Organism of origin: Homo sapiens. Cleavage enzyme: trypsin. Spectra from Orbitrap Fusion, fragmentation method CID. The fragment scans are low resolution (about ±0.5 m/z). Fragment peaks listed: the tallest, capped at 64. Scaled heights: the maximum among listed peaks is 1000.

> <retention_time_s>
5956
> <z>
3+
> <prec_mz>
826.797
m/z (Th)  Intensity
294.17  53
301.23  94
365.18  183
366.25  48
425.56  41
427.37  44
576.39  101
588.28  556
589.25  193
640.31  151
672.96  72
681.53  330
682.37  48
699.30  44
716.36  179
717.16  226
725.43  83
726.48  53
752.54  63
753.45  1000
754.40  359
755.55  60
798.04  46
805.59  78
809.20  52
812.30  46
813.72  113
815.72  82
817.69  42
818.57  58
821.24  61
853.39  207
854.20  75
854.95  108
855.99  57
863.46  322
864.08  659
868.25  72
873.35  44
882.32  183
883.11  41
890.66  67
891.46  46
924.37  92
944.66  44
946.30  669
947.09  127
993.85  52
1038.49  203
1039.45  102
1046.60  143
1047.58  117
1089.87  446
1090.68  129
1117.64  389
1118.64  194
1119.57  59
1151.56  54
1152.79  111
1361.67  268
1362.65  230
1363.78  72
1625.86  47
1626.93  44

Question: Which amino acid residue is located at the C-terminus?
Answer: That is arginine (R).

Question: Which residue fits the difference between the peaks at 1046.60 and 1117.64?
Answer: The observed gap, 71.04, agrees with the residue mass of alanine (A), 71.04.

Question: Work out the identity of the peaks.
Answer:
* 301.23 = b1
* 576.39 = y10(2+) or y16(3+)
* 588.28 = y5
* 589.25 = y5 M+1
* 640.31 = b5
* 681.53 = y12(2+)
* 699.30 = y6-17
* 716.36 = y6
* 717.16 = y13(2+)
* 725.43 = a6
* 753.45 = b6
* 754.40 = b6 M+1
* 813.72 = b15(2+)
* 853.39 = y7
* 854.20 = y7 M+1
* 854.95 = y16-17(2+) or y16-18(2+)
* 863.46 = y16(2+)
* 882.32 = b16(2+)
* 924.37 = y8
* 946.30 = b17(2+)
* 1038.49 = y9
* 1039.45 = y9 M+1
* 1046.60 = b9
* 1047.58 = b9 M+1
* 1089.87 = y21(2+)
* 1117.64 = b10
* 1118.64 = b10 M+1
* 1151.56 = y10
* 1152.79 = b21(2+)
* 1361.67 = y12
* 1362.65 = y12 M+1
* 1625.86 = b15
* 1626.93 = b15 M+1

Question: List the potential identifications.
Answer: [TMT6plex]-APGQGLPPVAPILNAHQPSTQR
Assignment confidence: 99%

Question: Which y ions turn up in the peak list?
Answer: y5, y6, y7, y8, y9, y10, y12, y13, y16 and y21.

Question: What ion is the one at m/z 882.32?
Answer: The peak at m/z 882.32 is assigned to b16(2+), which represents the first 16 residues (APGQGLPPVAPILNAH), charge 2+.